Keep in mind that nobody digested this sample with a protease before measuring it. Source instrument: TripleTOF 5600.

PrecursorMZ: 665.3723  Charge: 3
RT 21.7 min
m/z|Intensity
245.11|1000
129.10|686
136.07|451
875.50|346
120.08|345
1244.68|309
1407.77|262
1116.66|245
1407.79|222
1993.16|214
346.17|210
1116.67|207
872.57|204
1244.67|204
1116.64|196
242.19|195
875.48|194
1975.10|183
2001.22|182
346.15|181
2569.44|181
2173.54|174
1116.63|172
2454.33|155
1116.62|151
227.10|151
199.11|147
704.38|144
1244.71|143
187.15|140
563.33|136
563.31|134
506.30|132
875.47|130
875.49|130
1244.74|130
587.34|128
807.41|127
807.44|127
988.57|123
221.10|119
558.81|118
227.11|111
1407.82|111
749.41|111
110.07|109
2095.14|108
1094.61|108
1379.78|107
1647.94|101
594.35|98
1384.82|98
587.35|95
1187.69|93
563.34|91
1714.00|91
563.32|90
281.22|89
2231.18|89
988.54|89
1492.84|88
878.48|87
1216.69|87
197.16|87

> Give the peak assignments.
y2 245.11
y3 346.15
y5 587.34
y7 807.44
y8 878.48
b2 242.19
b7 872.57
b9 1116.64
b9++ 558.81
b10 1187.69
b10++ 594.35
b11 1244.71
b12 1407.77
b12++ 704.38
b15++ 875.50
y2-H2O 227.10
a12 1379.78
internal-YLKT 506.30
immonium Y 136.07

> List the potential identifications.
KLLRTLFEDAGYLKTPE
Estimated probability: 99%

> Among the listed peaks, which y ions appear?
y2, y3, y5, y7 and y8.

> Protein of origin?
N-acetylglucosamine-1-phosphotransferase subunit gamma (GNPTG, Q9UJJ9), residues 207 to 223.

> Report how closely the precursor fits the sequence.
theoretical_mz=665.3701; error=+3.3 ppm.